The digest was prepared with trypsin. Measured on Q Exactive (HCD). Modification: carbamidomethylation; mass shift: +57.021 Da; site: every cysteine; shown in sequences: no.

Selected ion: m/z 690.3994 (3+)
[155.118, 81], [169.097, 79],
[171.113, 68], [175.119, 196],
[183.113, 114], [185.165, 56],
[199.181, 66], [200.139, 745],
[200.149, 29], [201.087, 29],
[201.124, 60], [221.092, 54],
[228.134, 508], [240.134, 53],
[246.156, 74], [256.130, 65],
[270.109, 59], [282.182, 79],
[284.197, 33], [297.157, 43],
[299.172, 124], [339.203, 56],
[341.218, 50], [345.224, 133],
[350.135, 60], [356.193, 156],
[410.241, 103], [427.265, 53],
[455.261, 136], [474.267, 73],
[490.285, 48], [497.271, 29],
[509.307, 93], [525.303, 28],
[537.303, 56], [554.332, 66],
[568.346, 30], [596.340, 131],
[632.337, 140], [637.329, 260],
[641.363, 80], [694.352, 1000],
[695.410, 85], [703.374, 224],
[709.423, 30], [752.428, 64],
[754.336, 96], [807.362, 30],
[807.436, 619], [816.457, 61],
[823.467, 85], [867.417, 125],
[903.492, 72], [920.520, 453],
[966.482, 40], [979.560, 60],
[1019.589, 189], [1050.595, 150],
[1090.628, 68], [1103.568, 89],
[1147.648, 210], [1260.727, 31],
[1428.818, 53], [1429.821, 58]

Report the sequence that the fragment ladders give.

The precursor ion at m/z 690.3994 carries charge 3+, so its neutral mass is 2068.176 Da.

y series, reading in from the C-terminus, initial value water plus a proton (19.018):
y1 175.119: +156.101 = R
y2 246.156: +71.037 = A
y3 345.224: +99.068 = V
y4 474.267: +129.043 = E
y5 637.329: +163.062 = Y
y6 694.352: +57.023 = G
y7 807.436: +113.084 = L/I
y8 920.520: +113.084 = L/I
y9 1019.589: +99.069 = V
y10 1090.628: +71.039 = A
y11 1147.648: +57.020 = G
y12 1260.727: +113.079 = L/I
y14 1428.818: +168.091 = a gap that may be A + P (this step gives no order)
Interval from the last y ion to the full peptide (MH+): 640.37 = residues not identified by this step

Beginning at a proton (1.007), read the b ions from the N-terminus:
b2 228.134: +227.127 = a gap that may be A + R, or L/I + N, or Q + V (this step gives no order)
b3 299.172: +71.038 = A
b4 356.193: +57.021 = G
b5 455.261: +99.068 = V
b6 554.332: +99.071 = V
b7 641.363: +87.031 = S
b(n) 979.560: +338.197 = residues not identified by this step
b(n) 1050.595: +71.035 = A

The steps fix [gap 227.127]AGVVS[gap 168.091]LGAVLLGYEVAR, where a mass stands for residues that they leave open. I and L are not distinguished.

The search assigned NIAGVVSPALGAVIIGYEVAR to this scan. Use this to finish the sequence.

Gap 227.127 -> NI (227.127)
Gap 168.091 -> PA (168.090)
Its calculated mass is 2068.168 Da, and the precursor gives 2068.176.

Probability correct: 0.99
Fragment ions: y6+ (694.352), a2+ (200.139), y7+ (807.436), b2+ (228.134), y8+ (920.520), y5+ (637.329), y11+ (1147.648), y1+ (175.119), y9+ (1019.589), b4+ (356.193), b12+ (1050.595), b5+ (455.261), y3+ (345.224), b3+ (299.172), internal PALGA (410.241), internal PALGAV (509.307), b7+ (641.363), internal PAL (282.182), internal PA (169.097), y2+ (246.156), y4+ (474.267), y8-NH3+ (903.492), internal LG (171.113), y10+ (1090.628), b6+ (554.332), internal SPA (256.130), b11+ (979.560), internal GYE (350.135), y14+ M+1 (1429.821), b6-NH3+ (537.303), internal PALG (339.203), internal GY (221.092), y14+ (1428.818), a5+ (427.265), internal IAGV (341.218), internal AVI (284.197), y12+ (1260.727)